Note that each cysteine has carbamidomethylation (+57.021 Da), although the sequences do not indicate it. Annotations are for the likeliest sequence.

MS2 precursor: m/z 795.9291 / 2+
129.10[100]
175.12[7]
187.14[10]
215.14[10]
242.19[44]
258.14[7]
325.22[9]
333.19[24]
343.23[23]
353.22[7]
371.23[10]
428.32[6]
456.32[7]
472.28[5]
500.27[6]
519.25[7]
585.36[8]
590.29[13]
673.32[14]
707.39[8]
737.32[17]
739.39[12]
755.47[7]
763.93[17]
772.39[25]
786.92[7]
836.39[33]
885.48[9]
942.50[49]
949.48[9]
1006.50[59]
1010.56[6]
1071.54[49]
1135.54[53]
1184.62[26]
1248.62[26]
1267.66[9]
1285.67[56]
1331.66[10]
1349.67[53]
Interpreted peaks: 175.12 -> y1, 187.14 -> internal-TI-CO, 215.14 -> internal-TI, 242.19 -> b2, 325.22 -> b3-H2O, 333.19 -> y3, 343.23 -> b3, 428.32 -> a4, 456.32 -> b4, 472.28 -> internal-KTIE, 519.25 -> y5, 585.36 -> b5, 590.29 -> y6, 673.32 -> y7-CH4SO, 707.39 -> y14-CH4SO(2+), 737.32 -> y7, 739.39 -> y14(2+), 755.47 -> b7, 763.93 -> prec-CH4SO(2+), 772.39 -> y8-CH4SO, 786.92 -> prec-H2O(2+), 836.39 -> y8, 885.48 -> y9-CH4SO, 942.50 -> y10-CH4SO, 949.48 -> y9, 1006.50 -> y10, 1071.54 -> y11-CH4SO, 1135.54 -> y11, 1184.62 -> y12-CH4SO, 1248.62 -> y12, 1285.67 -> y13-CH4SO, 1331.66 -> y13-H2O, 1349.67 -> y13
Putative peptide: LKTIEGIVM(ox)AADSAR [confident, 99%]
Modified residues: oxidation on M9; Theoretical neutral mass: 1589.8447 Da; Intensity explained: 83%; Protein match: Sarcalumenin (SRL, Q86TD4); Stretches of unproven order: A11-D12, S13-A14

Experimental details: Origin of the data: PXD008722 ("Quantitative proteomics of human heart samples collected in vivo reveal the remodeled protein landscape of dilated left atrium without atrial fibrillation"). Material from Homo sapiens was analysed. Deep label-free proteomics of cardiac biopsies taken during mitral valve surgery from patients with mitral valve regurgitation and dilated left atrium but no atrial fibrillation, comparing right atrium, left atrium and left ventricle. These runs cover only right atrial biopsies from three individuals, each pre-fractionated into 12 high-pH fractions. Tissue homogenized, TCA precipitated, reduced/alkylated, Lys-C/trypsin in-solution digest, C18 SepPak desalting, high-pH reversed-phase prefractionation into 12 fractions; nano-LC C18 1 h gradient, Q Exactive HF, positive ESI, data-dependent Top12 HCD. Sample details: material: right atrium biopsy; clinical group: mitral valve regurgitation; fraction: 1. Digestion was done with trypsin. The fragments were produced by HCD.